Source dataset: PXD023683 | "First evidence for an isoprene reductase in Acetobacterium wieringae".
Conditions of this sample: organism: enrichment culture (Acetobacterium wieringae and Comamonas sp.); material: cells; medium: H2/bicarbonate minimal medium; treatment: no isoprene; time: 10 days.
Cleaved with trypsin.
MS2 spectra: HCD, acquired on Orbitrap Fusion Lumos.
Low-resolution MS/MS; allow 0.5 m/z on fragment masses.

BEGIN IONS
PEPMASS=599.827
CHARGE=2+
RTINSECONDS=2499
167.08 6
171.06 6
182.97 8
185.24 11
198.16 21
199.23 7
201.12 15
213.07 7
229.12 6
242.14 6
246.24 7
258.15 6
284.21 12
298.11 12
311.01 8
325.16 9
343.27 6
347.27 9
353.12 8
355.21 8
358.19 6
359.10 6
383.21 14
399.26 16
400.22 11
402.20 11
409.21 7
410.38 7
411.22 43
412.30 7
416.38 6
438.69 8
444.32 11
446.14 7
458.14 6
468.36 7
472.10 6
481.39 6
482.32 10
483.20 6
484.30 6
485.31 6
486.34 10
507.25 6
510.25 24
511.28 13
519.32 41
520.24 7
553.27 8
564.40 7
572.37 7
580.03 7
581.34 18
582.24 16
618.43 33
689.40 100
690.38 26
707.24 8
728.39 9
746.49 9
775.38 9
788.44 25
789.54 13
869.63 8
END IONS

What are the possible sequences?
[Gln->pyro-Glu]-QWLVAVGDTVK (confident)

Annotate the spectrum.
ion	m/z
y2-NH3	229.12
y2	246.24
b2	298.11
y3	347.27
a3	383.21
b3	411.22
b3 iso1	412.30
y4-H2O	444.32
a4	482.32
b4	510.25
y5	519.32
y5 iso1	520.24
b5-NH3	564.40
b5	581.34
y6	618.43
y7	689.40
y7 iso1	690.38
y8	788.44
y8 iso1	789.54

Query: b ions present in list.
b2, b3, b4 and b5.

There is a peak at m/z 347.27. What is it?
The peak at m/z 347.27 is assigned to y3, which represents the last 3 residues (TVK), charge 1+.